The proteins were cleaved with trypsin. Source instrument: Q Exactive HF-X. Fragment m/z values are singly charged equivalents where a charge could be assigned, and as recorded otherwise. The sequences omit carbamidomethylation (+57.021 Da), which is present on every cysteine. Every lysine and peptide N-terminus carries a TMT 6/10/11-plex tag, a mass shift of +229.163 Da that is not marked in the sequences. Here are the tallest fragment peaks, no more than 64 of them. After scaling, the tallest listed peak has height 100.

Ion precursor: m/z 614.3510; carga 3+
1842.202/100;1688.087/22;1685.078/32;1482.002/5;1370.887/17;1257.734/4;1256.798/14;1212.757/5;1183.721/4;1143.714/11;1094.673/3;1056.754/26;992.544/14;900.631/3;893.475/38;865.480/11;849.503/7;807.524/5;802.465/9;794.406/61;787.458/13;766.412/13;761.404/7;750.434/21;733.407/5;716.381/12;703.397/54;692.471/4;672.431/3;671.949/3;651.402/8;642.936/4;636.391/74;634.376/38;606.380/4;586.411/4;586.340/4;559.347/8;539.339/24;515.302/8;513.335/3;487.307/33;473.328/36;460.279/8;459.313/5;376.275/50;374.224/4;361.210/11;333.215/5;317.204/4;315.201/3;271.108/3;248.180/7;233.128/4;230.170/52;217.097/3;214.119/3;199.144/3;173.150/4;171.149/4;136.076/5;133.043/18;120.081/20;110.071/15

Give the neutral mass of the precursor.
1840.031 Da, which is the difference m/z − 1.00728 multiplied by 3.

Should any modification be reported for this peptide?
No, there is none to report.

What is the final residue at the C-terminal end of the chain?
K = lysine.

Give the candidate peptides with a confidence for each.
SGLFCVVVNPYK 99%

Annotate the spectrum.
120.081 = Imm-F | 133.043 = Imm-C(cam) | 136.076 = Imm-Y | 171.149 = int(VV-CO) | 199.144 = int(VV) | 214.119 = int(VN) | 230.170 = intact tag | 317.204 = b1 | 374.224 = b2 | 376.275 = y1 | 459.313 = a3 | 487.307 = b3 | 539.339 = y2 | 606.380 = a4 | 634.376 = b4 | 636.391 = y3 | 733.407 = y4-NH3 | 750.434 = y4 | 766.412 = a5 | 794.406 = b5 | 849.503 = y5 | 865.480 = a6 | 893.475 = b6 | 992.544 = b7

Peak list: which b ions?
b1, b2, b3, b4, b5, b6 and b7.